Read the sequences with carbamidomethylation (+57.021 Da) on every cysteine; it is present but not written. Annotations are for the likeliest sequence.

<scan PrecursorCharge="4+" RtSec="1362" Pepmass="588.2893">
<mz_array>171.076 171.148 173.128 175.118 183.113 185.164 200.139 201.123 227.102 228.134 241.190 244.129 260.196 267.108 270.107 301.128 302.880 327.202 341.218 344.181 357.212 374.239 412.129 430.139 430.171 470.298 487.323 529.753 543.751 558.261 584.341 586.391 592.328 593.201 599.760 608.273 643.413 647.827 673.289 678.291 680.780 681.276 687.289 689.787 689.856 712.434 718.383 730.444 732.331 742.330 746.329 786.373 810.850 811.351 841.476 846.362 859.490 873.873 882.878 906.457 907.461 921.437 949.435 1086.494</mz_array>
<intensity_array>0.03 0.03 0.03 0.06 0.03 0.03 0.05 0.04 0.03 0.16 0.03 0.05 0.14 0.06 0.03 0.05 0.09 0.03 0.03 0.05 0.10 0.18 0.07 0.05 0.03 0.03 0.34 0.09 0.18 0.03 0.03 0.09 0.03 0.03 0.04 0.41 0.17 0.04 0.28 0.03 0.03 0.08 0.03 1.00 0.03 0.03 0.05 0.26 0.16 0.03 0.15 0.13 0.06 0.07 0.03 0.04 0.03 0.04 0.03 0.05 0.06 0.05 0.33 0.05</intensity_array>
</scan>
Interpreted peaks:
260.196,y2 +LK
374.239,y3 +N
487.323,y4 +I
586.391,y5 +V
643.413,y6 +G
730.444,y7 +S
859.490,y8 +E
558.261,b5
673.289,b6 +D
786.373,b7 +L
949.435,b8 +Y
1086.494,b9 +H
543.751,b9++
608.273,b10++ +E
689.787,b11++ +M[+31.9898]
746.329,b12++ +I
810.850,b13++ +E
882.878,b15++ +SG
357.212,y3-NH3
470.298,y4-NH3
712.434,y7-H2O
841.476,y8-H2O
599.760,b10-NH3++
680.780,b11-H2O++
681.276,b11-NH3++
873.873,b15-H2O++
921.437,a8
200.139,int(IN-CO)
228.134,int(IN)
244.129,int(SGV)
267.108,int(HE)
301.128,int(YH)
327.202,int(VIN)
341.218,int(INL)
412.129,int(HEM[+31.9898]-H2O)
430.139,int(HEM[+31.9898])
430.171,int(YHE)
593.201,int(YHEM[+31.9898])
811.351,b13++ isotope
Putative peptide: TREGNDLYHEM[+31.9898]IESGVINLK, probability 90%
Formula: C99H160N28O36S
Matched intensity: 81%
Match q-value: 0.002
Observed mass: 2349.128 Da
Order not fixed by the main ion series: T1-N5, L19-K20

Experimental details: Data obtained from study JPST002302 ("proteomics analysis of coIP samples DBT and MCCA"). The sample comes from Mus musculus. Sample details: genotype: wild type; treatment: IgG control pull-down. The enzyme used for digestion was trypsin. Instrument = Q Exactive; fragmentation = HCD.